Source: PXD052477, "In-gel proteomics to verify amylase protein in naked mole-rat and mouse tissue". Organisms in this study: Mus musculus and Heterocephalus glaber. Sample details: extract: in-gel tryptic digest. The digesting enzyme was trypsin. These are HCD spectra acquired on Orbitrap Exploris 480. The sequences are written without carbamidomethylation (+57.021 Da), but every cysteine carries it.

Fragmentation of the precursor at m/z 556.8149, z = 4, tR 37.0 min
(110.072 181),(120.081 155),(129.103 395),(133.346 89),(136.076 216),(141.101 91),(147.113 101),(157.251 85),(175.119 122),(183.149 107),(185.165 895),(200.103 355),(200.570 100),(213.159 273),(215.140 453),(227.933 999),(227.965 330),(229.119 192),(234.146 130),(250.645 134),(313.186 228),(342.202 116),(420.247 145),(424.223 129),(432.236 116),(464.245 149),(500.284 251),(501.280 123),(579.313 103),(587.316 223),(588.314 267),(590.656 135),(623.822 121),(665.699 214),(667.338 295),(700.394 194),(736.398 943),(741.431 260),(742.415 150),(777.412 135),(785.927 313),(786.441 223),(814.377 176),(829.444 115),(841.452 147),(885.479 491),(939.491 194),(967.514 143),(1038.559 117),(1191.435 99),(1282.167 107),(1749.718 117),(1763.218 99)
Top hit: LVEIAQVPKAHVDEFKSVSK
Assignment confidence: 0.99
Modified residues: none
Theoretical neutral mass: 2223.2263 Da
Mass error: +1.9 ppm
Cleavages seen: 12 of 19
Observed mass: 2223.230 Da
Matched peaks:
m/z 110.072: imm H
m/z 120.081: imm F
m/z 129.103: y1-H2O+
m/z 147.113: y1+
m/z 185.165: a2+
m/z 200.103: internal AQ
m/z 213.159: b2+
m/z 229.119: internal VE
m/z 234.146: y2+
m/z 313.186: internal IAQ
m/z 342.202: b3+
m/z 420.247: y4+
m/z 588.314: y10++
m/z 590.656: y16+++
m/z 623.822: y11++
m/z 736.398: y13++
m/z 777.412: y14-NH3++
m/z 785.927: y14++
m/z 841.452: y15-NH3++
m/z 885.479: y16++
m/z 939.491: y8+
m/z 1038.559: y9+